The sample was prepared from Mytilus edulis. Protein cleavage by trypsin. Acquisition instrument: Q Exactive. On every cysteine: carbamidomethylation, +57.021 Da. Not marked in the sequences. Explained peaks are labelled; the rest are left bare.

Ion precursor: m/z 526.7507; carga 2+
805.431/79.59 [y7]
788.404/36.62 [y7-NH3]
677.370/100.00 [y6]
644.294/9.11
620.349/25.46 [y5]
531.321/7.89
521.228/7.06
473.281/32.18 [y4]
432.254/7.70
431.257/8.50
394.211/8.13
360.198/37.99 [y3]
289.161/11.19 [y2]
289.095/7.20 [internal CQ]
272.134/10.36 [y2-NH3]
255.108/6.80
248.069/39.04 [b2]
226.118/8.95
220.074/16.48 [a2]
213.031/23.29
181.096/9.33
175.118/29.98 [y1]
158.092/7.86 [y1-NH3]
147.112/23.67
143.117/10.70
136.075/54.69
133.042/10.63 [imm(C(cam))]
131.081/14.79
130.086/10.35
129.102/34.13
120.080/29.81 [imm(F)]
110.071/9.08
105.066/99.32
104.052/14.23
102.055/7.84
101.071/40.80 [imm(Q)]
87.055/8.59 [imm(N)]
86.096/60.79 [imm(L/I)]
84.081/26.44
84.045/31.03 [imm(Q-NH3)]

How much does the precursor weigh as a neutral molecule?
Evaluating 2 × (m/z − 1.00728) gives 1051.487 Da.

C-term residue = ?
R, arginine.

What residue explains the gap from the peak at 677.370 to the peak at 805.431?
The separation is 128.061, consistent with glutamine (Q) at residue mass 128.059.

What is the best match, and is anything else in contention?
SCQGFLANR (prob. 99%)

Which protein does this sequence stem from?
Peroxisomal bifunctional enzyme (MEDL_8554, A0A8S3QAR5), residues 474 to 482.

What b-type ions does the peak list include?
b2.

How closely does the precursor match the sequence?
The m/z calculates to 526.7507, so the error is -0.1 ppm.

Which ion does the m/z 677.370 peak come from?
The identity of the m/z 677.370 peak is y6: the last 6 residues (GFLANR), charge 1+.